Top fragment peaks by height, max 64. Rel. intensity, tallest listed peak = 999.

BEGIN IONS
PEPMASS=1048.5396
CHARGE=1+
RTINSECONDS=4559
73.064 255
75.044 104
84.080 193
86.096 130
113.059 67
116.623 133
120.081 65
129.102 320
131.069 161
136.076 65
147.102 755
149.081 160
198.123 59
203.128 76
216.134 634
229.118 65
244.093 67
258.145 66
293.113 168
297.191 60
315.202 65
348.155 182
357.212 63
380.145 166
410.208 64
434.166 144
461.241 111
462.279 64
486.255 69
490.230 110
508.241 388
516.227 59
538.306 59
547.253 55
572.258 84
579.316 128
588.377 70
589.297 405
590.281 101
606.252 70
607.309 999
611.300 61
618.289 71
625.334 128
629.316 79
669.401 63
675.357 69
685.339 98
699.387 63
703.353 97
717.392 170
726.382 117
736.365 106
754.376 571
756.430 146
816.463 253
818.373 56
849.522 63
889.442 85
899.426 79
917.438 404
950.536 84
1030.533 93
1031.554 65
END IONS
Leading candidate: YESKVFYL (99%)
Modifications: none; Precursor mass error: +4.4 ppm; Share of listed intensity explained: 55%; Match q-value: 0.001; Observed mass: 1047.532 Da; Order not fixed by the main ion series: Y1-E2
Marked peaks: 669.40 (y5), 756.43 (y6), 293.11 (b2), 380.15 (b3), 508.24 (b4), 607.31 (b5), 754.38 (b6), 917.44 (b7), 490.23 (b4-18), 589.30 (b5-18), 590.28 (b5-17), 736.37 (b6-18), 899.43 (b7-18), 579.32 (a5), 726.38 (a6), 889.44 (a7), 1030.53 (prec-18), 198.12 (int. SK-18), 216.13 (int. SK), 297.19 (int. SKV-18), 315.20 (int. SKV), 410.21 (int. VFY), 538.31 (int. KVFY), 84.08 (imm(K-17)), 86.10 (imm(L/I)), 120.08 (imm(F)), 136.08 (imm(Y))

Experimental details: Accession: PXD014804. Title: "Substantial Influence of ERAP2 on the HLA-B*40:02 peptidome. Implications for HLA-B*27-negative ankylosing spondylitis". The origin of the sample is Homo sapiens. Sample conditions: strain: HMy2.C1R transfected with HLA-B*40:02; material: B lymphoblastoid cells; extract: HLA class I-bound peptides (W6/32 immunoaffinity, acid elution). Enzyme field: none; sample not digested. The measurements used Q Exactive as the mass spectrometer and HCD for fragmentation.